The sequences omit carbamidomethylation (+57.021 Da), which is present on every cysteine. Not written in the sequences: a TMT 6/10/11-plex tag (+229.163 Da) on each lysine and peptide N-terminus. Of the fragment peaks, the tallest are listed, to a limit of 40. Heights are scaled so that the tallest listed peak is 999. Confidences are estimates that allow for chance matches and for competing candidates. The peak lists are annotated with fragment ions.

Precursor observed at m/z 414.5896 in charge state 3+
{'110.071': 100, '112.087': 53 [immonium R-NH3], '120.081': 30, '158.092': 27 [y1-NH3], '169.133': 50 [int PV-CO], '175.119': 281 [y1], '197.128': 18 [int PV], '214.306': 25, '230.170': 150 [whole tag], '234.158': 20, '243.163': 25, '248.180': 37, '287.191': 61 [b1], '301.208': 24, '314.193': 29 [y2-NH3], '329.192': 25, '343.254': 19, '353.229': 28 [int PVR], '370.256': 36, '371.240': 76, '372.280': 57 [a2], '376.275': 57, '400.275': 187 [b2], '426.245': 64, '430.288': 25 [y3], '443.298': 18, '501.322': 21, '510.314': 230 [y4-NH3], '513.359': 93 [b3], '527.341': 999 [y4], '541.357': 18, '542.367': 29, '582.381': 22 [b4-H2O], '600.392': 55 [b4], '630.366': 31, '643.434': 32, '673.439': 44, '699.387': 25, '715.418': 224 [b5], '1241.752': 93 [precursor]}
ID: GLLSDPVRR - confident
Chemical formula: C51[13C]4H97N16[15N]O15; Mass error: +1.2 ppm; Intensity explained: 78%; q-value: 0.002; From protein: GPI-anchor transamidase component GPAA1 (GPAA1, O43292); Protein positions: 2-10; Observed mass: 1240.747 Da; Residues the ladder does not order: V7-R8

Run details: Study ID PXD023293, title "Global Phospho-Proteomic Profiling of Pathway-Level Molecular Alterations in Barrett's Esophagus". The sample under study is from Homo sapiens. Sample conditions: material: esophageal biopsy; multiplexed: Barrett's esophagus, paired adjacent normal and non-Barrett's control biopsies. Protein digestion was performed with trypsin. Instrument used: Q Exactive HF-X. Peaks come from MaxQuant's processed lists, in which most multiply charged fragments are given as 1+.